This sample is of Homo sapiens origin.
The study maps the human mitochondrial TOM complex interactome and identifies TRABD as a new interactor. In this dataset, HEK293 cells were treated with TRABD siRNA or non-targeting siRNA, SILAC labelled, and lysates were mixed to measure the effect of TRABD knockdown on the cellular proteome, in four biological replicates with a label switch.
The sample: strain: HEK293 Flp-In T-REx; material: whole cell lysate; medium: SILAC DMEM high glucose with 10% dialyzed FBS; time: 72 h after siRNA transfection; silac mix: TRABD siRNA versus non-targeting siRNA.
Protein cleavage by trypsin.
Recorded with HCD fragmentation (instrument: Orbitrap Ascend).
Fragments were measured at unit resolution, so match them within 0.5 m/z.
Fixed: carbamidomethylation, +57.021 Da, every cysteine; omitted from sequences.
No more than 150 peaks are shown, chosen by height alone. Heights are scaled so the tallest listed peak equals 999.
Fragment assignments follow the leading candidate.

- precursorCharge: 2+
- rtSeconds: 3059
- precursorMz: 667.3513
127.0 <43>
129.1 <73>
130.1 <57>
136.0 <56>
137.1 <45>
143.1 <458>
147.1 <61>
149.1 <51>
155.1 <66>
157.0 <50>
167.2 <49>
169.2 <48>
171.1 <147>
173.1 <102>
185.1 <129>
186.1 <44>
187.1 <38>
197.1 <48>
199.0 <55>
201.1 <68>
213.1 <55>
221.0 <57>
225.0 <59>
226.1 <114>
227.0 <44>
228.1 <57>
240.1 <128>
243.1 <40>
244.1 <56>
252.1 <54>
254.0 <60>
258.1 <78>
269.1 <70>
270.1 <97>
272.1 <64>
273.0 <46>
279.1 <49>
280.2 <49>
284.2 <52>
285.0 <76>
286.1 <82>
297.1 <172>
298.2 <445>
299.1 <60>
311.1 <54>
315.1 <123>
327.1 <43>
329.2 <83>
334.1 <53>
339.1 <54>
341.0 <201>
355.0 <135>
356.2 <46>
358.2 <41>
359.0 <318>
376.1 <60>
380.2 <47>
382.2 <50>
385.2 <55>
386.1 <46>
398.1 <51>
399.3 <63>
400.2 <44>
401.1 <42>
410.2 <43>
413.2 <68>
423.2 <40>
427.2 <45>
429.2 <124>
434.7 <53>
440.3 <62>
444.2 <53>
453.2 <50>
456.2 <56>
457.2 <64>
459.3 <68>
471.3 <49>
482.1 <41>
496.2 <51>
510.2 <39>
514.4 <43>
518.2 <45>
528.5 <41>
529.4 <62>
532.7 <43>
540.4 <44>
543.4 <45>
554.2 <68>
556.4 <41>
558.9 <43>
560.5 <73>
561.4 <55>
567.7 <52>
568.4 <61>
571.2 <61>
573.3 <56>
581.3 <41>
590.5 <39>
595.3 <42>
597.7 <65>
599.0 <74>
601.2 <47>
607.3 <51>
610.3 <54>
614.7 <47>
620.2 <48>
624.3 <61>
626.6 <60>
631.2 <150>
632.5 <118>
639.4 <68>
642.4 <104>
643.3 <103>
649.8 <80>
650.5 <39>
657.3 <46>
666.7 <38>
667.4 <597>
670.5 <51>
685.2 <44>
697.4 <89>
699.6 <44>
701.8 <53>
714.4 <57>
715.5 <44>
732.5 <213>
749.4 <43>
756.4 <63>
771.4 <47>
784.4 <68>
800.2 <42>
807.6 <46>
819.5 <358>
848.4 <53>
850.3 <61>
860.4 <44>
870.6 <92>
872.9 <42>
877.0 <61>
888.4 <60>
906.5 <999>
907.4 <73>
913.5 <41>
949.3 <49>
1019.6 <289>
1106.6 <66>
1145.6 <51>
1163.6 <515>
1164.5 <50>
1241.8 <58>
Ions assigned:
y1+ +R(+10.01)	185.1
y2+ +I	298.2
y3+ +D	413.2
y5+ +AF	631.2
y6+ +T	732.5
y7+ +S	819.5
y8+ +S	906.5
y9+ +I	1019.6
y10+ +S	1106.6
y11+ +G	1163.6
b2+ +AV	171.1
b3+ +G	228.1
b4+ +S	315.1
y6-H2O+	714.4
y11-H2O+	1145.6
b4-H2O+	297.1
b9-H2O+	756.4
a2+	143.1
y8+ iso1	907.4
y11+ iso1	1164.5
Proposed peptide: AVGSISSTAFDIR(+10.01) - secure
Modifications: a heavy SILAC label on R13
Chemical formula: C51[13C]6H94N12[15N]4O20
Calculated monoisotopic mass: 1332.6913 Da
Bond coverage: 10 of 12
Protein match: Clustered mitochondria protein homolog (CLUH, O75153)